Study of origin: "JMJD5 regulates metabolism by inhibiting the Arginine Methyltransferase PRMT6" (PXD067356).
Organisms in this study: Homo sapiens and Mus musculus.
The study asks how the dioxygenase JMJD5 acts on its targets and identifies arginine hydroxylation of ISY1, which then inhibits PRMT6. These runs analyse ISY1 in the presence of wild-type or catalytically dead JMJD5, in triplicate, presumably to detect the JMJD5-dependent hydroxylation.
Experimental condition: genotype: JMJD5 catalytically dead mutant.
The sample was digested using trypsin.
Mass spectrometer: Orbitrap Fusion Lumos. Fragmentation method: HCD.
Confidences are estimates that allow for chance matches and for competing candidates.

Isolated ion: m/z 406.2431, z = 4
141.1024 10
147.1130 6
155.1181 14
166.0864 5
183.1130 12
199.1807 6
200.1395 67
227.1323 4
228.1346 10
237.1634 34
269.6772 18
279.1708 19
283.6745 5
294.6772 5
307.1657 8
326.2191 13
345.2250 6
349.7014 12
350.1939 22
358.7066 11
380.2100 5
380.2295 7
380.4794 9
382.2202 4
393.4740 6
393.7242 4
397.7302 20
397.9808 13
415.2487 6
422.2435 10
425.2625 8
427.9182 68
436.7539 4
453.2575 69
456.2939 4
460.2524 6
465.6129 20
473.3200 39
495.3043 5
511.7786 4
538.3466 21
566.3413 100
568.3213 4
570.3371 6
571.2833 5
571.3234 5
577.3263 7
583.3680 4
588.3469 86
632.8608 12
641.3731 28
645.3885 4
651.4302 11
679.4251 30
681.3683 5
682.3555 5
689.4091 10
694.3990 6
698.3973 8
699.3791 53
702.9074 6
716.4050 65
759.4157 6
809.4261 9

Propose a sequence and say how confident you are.
NILPRGAAIQDGRLK
Certainty: 99%

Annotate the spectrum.
147.1130	y1
200.1395	a2
228.1346	b2
237.1634	y4++
294.6772	y5++
349.7014	y6-H2O++
350.1939	y6-NH3++
358.7066	y6++
382.2202	PRGA internal
415.2487	y7++
427.9182	y12+++
453.2575	PRGAA internal
456.2939	y4-NH3
465.6129	y13+++
473.3200	y4
566.3413	PRGAAI internal
570.3371	y5-H2O
571.3234	y5-NH3
588.3469	y5
632.8608	y12-NH3++
641.3731	y12++
689.4091	y13-NH3++
698.3973	y6-H2O
699.3791	y6-NH3
716.4050	y6

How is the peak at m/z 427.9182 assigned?
m/z 427.9182 is due to y12+++, that is, the last 12 residues (PRGAAIQDGRLK), charge 3+.